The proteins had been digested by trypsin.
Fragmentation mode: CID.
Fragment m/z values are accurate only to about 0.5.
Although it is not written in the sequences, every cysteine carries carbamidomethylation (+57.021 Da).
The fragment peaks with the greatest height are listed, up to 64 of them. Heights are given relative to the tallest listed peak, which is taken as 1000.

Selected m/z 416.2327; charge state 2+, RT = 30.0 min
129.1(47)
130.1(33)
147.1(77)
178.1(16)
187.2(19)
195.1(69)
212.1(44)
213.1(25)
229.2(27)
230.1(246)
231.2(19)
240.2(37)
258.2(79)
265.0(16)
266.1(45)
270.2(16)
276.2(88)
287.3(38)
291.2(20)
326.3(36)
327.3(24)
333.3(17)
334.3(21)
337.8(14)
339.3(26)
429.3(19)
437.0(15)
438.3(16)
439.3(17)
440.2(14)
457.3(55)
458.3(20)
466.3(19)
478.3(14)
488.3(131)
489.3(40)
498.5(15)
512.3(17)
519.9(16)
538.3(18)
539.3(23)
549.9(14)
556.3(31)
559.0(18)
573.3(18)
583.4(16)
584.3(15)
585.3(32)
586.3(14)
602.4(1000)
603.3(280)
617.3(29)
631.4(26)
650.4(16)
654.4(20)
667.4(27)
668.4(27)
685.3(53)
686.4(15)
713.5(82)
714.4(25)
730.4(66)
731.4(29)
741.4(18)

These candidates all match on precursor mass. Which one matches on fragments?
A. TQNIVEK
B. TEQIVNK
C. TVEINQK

A
Count of matched b and y ions: 9 for A, 4 for B and 4 for C.

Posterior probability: 99%
Ion assignments: y1 147.1, y2 276.2, y4 488.3, y5 602.4, y6 730.4, b2 230.1, b4 457.3, b5 556.3, b6 685.3, y1-H2O 129.1, y2-H2O 258.2, y5-NH3 585.3, y6-NH3 713.5, b2-H2O 212.1, b3-H2O 326.3, b5-NH3 539.3, b6-H2O 667.4, b6-NH3 668.4, b4 13C 458.3, y4 13C 489.3, y5-NH3 13C 586.3, y5 13C 603.3, b6 13C 686.4, y6-NH3 13C 714.4, y6 13C 731.4